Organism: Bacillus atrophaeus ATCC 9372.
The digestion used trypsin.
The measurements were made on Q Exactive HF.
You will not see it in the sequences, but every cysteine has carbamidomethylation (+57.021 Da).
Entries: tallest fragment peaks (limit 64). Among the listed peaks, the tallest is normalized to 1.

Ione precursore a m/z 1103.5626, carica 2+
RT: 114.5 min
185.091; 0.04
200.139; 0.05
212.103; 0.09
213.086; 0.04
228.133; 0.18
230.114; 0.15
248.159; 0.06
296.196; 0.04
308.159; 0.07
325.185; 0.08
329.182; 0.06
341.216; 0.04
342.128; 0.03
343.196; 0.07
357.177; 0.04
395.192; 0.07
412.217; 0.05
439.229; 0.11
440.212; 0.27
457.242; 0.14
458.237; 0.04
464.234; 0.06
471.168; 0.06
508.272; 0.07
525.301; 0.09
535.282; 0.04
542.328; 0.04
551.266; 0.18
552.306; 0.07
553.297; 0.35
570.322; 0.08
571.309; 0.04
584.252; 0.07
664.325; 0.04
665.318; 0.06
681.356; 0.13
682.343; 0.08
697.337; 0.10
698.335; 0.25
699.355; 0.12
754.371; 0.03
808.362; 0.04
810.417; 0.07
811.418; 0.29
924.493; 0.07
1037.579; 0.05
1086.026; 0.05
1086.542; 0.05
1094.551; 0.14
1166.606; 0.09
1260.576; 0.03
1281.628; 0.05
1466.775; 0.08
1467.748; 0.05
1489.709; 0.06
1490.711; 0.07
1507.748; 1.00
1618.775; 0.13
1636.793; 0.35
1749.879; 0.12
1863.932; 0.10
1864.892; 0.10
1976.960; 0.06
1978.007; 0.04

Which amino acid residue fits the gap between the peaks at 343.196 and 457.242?
Difference 114.046, in line with asparagine (N) (residue mass 114.043).

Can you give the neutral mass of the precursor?
The calculation (m/z − 1.00728) × 2 returns 2205.111 Da.

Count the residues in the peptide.
A total of 19 residues.

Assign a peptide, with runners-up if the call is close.
1. QTLNIEPEDELILFSSETK | near certain, 99%

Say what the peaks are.
- y2, 248.159
- y4, 464.234
- y5, 551.266
- y6, 698.335
- y7, 811.418
- y8, 924.493
- y9, 1037.579
- y13, 1507.748
- y13 2+, 754.371
- y14, 1636.793
- y15, 1749.879
- y16, 1863.932
- b2, 230.114
- b3, 343.196
- b4, 457.242
- b5, 570.322
- b6, 699.355
- y12-NH3 2+, 697.337
- y13-NH3, 1490.711
- y14-H2O, 1618.775
- b2-H2O, 212.103
- b2-NH3, 213.086
- b3-H2O, 325.185
- b4-H2O, 439.229
- b4-NH3, 440.212
- b5-H2O, 552.306
- b5-NH3, 553.297
- b6-H2O, 681.356
- b6-NH3, 682.343
- a5, 542.328
- parent-H2O 2+, 1094.551
- int LN-CO, 200.139
- int LN, 228.133
- int TLN, 329.182
- int LNI, 341.216
- int PED, 342.128
- int NIE, 357.177
- int EPED, 471.168
- int PEDEL, 584.252